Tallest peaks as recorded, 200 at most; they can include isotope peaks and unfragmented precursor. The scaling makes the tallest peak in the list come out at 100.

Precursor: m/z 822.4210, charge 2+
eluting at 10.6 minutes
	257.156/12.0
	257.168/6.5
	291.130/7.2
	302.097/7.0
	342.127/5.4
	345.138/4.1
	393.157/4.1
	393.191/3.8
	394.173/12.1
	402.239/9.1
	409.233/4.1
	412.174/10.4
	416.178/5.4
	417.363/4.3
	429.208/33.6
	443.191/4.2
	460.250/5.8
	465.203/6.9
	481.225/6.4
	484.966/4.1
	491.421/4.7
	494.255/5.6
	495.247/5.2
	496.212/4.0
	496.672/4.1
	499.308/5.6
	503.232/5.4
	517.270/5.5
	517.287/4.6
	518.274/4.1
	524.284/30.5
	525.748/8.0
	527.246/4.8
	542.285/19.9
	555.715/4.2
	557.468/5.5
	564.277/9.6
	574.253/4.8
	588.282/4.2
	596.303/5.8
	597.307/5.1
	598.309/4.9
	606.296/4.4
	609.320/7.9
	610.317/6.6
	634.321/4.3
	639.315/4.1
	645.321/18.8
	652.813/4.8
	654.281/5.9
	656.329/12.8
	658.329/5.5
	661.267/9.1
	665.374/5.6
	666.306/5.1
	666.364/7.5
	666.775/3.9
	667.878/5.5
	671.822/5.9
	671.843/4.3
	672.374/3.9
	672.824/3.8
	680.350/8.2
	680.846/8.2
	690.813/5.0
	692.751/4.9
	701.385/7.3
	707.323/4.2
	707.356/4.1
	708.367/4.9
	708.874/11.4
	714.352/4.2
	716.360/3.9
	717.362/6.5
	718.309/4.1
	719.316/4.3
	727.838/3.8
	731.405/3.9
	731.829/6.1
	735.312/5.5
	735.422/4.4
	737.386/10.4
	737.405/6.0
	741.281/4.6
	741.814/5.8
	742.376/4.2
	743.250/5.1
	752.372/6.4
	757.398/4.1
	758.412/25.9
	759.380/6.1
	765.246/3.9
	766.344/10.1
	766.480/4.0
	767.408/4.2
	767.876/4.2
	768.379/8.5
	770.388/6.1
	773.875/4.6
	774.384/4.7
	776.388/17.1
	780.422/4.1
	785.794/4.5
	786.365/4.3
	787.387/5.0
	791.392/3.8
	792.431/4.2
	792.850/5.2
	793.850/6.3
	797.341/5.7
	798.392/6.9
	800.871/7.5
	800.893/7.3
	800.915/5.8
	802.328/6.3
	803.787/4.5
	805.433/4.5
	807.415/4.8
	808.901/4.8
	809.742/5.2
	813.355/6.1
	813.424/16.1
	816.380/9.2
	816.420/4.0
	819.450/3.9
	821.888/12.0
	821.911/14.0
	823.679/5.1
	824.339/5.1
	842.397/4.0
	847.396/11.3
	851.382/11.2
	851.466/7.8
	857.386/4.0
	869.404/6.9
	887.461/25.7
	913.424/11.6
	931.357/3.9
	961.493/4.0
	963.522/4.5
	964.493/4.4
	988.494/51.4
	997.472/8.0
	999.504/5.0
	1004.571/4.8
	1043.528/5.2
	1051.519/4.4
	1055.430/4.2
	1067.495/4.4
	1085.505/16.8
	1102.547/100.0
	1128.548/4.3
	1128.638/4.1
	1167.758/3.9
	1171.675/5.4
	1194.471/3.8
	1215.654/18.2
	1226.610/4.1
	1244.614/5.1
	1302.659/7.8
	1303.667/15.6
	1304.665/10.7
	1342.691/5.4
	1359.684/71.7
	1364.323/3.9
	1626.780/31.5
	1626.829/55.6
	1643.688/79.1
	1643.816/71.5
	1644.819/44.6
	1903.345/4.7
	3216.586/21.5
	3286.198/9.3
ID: (cam)-NLGSINTELQDVQR
Reliability: 65%
Annotated peaks:
- 257.16: a2
- 345.14: int. NTE
- 402.24: y3
- 412.17: b4-NH3
- 429.21: b4
- 517.27: y4
- 524.28: b5-H2O
- 542.29: b5
- 639.32: b6-NH3
- 645.32: y5
- 656.33: b6
- 671.82: y12-NH3(2+)
- 680.35: y12(2+)
- 680.85: y12(2+) isotope
- 758.41: y6
- 813.42: precursor-H2O(2+)
- 869.40: b8-NH3
- 887.46: y7
- 988.49: y8
- 999.50: b9
- 1085.51: y9-NH3
- 1102.55: y9
- 1215.65: y10
- 1302.66: y11
- 1359.68: y12
- 1643.82: precursor
- 1644.82: precursor isotope

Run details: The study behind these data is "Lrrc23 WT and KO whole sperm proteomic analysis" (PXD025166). Species sampled: Mus musculus. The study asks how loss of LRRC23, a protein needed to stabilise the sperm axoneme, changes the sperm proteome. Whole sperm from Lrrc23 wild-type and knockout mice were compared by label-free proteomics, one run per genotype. Digest: trypsin. Spectrometer: timsTOF Pro.